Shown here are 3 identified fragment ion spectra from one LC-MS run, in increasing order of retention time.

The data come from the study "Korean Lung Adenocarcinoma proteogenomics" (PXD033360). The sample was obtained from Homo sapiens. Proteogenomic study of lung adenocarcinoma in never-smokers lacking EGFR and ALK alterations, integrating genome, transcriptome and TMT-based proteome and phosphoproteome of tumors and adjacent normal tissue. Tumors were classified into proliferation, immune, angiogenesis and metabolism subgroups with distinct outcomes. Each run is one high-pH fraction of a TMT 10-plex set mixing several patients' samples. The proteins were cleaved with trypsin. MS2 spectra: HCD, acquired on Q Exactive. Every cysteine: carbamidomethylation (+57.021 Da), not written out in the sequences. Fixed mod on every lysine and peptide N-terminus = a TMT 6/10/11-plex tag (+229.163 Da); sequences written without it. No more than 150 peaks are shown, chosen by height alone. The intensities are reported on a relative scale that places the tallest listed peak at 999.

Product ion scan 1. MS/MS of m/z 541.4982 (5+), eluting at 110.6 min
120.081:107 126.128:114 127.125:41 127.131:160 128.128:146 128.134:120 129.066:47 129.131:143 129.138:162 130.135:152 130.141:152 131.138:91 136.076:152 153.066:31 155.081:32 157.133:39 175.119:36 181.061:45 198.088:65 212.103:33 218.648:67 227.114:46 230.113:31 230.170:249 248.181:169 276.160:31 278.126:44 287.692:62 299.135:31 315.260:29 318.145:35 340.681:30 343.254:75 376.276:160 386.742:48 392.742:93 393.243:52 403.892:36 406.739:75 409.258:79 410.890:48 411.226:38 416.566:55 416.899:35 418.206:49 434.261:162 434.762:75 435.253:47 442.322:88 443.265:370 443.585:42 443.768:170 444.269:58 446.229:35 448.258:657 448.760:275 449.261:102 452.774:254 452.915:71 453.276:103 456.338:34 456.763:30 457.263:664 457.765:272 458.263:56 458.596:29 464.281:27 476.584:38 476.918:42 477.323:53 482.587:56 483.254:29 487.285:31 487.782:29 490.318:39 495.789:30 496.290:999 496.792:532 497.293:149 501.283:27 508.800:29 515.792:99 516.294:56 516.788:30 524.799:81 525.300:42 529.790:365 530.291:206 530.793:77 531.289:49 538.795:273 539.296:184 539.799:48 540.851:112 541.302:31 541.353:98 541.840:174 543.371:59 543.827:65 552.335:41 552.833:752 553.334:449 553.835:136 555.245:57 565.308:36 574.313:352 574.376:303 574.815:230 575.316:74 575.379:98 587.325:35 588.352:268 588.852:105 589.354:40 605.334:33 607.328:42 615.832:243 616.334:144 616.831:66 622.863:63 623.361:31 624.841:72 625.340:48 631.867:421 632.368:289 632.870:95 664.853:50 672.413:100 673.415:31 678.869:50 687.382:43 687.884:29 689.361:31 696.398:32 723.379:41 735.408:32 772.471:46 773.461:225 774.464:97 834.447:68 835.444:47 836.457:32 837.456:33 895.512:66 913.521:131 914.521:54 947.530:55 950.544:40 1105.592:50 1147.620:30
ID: LVTEM(ox)GTYATQSALSSSRPTK via the M+1 peak, strong
Ion assignments: 126.13 is tag reporter | 127.13 is tag reporter | 127.13 is tag reporter | 128.13 is tag reporter | 128.13 is tag reporter | 129.13 is tag reporter | 129.14 is tag reporter | 130.14 is tag reporter | 130.14 is tag reporter | 131.14 is tag reporter | 136.08 is immonium Y | 230.17 is intact tag | 287.69 is y3²⁺ | 315.26 is a1 | 343.25 is b1 | 376.28 is y1 | 409.26 is y5²⁺ | 418.21 is int(SSSR) | 442.32 is b2 | 452.77 is y6²⁺ | 453.28 is y6²⁺ isotope | 477.32 is y2 | 487.29 is y7-H2O²⁺ | 487.78 is y7-H2O²⁺ isotope | 496.29 is y7²⁺ | 496.79 is y7²⁺ isotope | 497.29 is y7²⁺ 2nd isotope | 543.37 is b3 | 543.83 is y8-H2O²⁺ | 552.83 is y8²⁺ | 553.33 is y8²⁺ isotope | 553.84 is y8²⁺ 2nd isotope | 574.38 is y3 | 575.38 is y3 isotope | 588.35 is y9²⁺ | 588.85 is y9²⁺ isotope | 589.35 is y9²⁺ 2nd isotope | 622.86 is y10-H2O²⁺ | 623.36 is y10-H2O²⁺ isotope | 631.87 is y10²⁺ | 632.37 is y10²⁺ isotope | 632.87 is y10²⁺ 2nd isotope | 672.41 is b4 | 673.42 is b4 isotope | 687.38 is y11-NH3²⁺ | 687.88 is y11-NH3²⁺ isotope | 913.52 is b7-CH4SO | 914.52 is b7-CH4SO isotope | 1147.62 is b9-CH4SO

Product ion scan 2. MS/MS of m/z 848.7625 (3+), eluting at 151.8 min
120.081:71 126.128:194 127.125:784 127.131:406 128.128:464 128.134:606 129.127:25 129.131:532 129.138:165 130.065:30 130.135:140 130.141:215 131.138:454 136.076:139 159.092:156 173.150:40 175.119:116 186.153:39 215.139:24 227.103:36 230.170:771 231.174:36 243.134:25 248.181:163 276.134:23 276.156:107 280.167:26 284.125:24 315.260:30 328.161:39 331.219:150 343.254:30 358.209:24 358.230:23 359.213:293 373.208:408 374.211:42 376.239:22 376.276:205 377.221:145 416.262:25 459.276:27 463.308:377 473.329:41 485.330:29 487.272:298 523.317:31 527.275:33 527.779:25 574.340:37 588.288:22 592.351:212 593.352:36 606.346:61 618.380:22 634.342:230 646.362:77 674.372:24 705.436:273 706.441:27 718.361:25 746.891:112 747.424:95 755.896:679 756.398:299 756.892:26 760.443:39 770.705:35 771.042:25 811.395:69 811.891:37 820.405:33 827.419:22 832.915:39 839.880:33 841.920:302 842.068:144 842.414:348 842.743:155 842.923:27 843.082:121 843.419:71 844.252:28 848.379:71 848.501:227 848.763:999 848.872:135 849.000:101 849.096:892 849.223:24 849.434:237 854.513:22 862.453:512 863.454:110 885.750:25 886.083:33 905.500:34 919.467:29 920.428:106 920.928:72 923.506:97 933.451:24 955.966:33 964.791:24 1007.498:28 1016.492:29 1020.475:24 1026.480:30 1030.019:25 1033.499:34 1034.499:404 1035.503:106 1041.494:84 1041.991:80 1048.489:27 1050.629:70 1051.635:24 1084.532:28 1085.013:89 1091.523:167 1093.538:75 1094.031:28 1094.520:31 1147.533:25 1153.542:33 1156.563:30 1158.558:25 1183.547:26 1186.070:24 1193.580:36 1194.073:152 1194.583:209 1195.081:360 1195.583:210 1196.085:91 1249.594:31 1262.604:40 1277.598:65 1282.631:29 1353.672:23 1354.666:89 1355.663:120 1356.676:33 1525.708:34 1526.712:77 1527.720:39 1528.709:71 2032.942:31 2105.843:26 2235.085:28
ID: EQFLDGDGWTSRW(diox)IESK, strong
Ion assignments: 120.08 is immonium F | 126.13 is tag reporter | 127.13 is tag reporter | 127.13 is tag reporter | 128.13 is tag reporter | 128.13 is tag reporter | 129.13 is tag reporter | 129.13 is tag reporter | 129.14 is tag reporter | 130.14 is tag reporter | 130.14 is tag reporter | 131.14 is tag reporter | 159.09 is immonium W | 215.14 is int(IE-CO) | 230.17 is intact tag | 231.17 is intact tag isotope | 243.13 is int(IE) | 276.13 is int(QF) | 331.22 is a1 | 359.21 is b1 | 376.28 is y1 | 459.28 is a2 | 463.31 is y2 | 487.27 is b2 | 574.34 is y3-H2O | 592.35 is y3 | 593.35 is y3 isotope | 606.35 is a3 | 634.34 is b3 | 705.44 is y4 | 706.44 is y4 isotope | 746.89 is y10-H2O²⁺ | 747.42 is b4 | 755.90 is y10²⁺ | 756.40 is y10²⁺ isotope | 811.40 is b12²⁺ | 811.89 is b12²⁺ isotope | 832.92 is y12-H2O²⁺ | 841.92 is y12²⁺ | 842.41 is y12²⁺ isotope | 842.92 is y12²⁺ 2nd isotope | 848.76 is precursor³⁺ | 849.10 is precursor³⁺ isotope | 849.43 is precursor³⁺ 2nd isotope | 862.45 is b5 | 863.45 is b5 isotope | 905.50 is y5-H2O | 919.47 is b6 | 920.43 is b13²⁺ | 920.93 is b13²⁺ isotope | 923.51 is y5 | 1016.49 is b7-H2O | 1034.50 is b7 | 1035.50 is b7 isotope | 1041.49 is b15²⁺ | 1041.99 is b15²⁺ isotope | 1084.53 is y16-H2O²⁺ | 1085.01 is b16²⁺ | 1091.52 is b8 | 1093.54 is y16²⁺ | 1094.03 is y16²⁺ isotope | 1277.60 is b9

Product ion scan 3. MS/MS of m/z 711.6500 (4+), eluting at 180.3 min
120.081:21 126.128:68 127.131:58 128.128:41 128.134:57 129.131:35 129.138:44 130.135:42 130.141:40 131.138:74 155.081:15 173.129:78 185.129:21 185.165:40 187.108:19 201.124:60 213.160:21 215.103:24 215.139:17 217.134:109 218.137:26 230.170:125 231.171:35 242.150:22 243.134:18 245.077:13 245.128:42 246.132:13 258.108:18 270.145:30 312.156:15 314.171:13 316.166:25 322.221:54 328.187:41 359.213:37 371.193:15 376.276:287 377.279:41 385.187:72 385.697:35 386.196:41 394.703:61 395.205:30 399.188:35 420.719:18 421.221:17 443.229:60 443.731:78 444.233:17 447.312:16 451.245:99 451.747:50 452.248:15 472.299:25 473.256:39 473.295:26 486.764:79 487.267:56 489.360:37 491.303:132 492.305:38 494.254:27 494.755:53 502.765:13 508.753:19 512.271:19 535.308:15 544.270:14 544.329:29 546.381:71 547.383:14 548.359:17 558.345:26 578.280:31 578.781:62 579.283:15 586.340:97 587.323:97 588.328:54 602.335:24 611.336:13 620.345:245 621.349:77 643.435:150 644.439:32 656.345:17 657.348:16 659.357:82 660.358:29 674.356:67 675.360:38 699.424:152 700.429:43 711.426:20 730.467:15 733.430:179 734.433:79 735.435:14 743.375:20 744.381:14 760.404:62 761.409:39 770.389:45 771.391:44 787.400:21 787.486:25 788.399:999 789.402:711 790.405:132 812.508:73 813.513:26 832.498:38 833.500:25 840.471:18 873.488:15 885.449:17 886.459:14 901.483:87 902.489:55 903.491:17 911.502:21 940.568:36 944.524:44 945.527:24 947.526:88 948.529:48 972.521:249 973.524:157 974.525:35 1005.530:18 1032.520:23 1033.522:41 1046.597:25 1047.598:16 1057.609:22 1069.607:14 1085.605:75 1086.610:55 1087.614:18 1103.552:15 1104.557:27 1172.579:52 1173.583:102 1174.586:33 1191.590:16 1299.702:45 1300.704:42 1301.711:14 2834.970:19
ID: ENLILQETSVIESLAADGSPGLK via the M+1 peak, very strong
Ion assignments: 126.13 is tag reporter | 127.13 is tag reporter | 128.13 is tag reporter | 128.13 is tag reporter | 129.13 is tag reporter | 129.14 is tag reporter | 130.14 is tag reporter | 130.14 is tag reporter | 131.14 is tag reporter | 230.17 is intact tag | 231.17 is intact tag isotope | 322.22 is y4²⁺ | 359.21 is b1 | 376.28 is y1 | 377.28 is y1 isotope | 473.26 is b2 | 489.36 is y2 | 546.38 is y3 | 547.38 is y3 isotope | 558.35 is a3 | 586.34 is b3 | 643.44 is y4 | 644.44 is y4 isotope | 699.42 is b4 | 700.43 is b4 isotope | 730.47 is y5 | 787.49 is y6 | 812.51 is b5 | 813.51 is b5 isotope | 940.57 is b6 | 1069.61 is b7